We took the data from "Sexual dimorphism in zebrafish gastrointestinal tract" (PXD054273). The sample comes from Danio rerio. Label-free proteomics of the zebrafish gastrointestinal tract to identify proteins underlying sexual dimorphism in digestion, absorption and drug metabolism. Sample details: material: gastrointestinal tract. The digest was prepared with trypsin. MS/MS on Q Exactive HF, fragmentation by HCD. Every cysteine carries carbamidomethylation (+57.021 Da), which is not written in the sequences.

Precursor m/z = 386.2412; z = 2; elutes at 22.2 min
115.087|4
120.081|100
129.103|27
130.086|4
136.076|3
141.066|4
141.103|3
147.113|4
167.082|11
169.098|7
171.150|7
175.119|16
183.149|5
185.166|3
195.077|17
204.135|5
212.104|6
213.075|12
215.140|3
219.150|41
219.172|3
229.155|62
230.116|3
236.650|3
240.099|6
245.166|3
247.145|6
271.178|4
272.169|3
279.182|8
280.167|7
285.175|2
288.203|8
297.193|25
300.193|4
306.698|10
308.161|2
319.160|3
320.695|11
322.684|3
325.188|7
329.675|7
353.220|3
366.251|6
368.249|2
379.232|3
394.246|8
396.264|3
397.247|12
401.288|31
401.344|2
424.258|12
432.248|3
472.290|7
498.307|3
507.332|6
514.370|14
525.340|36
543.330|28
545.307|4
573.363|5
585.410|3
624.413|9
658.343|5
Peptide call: FVKPAPI [near certain]
PTMs: none
Elemental formula: C39H62N8O8
Share of listed intensity explained: 54%
Cleavages seen: 6 of 6
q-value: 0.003
Source protein: Serine--tRNA ligase, cytoplasmic (sars1, Q6DRC0)
Taxon: Danio rerio
Peptide ends: one end was not made by the enzyme
Order not fixed by the main ion series: none
Peak identities: Imm-F at 120.081 | int(PA-CO) at 141.103 | int(PA) at 169.098 | a2 at 219.150 | y2 at 229.155 | b4++ at 236.650 | b2 at 247.145 | b5++ at 272.169 | int(KPA) at 297.193 | y3 at 300.193 | b6++ at 320.695 | int(KPAP) at 394.246 | int(VKPA) at 396.264 | y4 at 397.247 | b4 at 472.290 | y5 at 525.340 | b5 at 543.330 | y6 at 624.413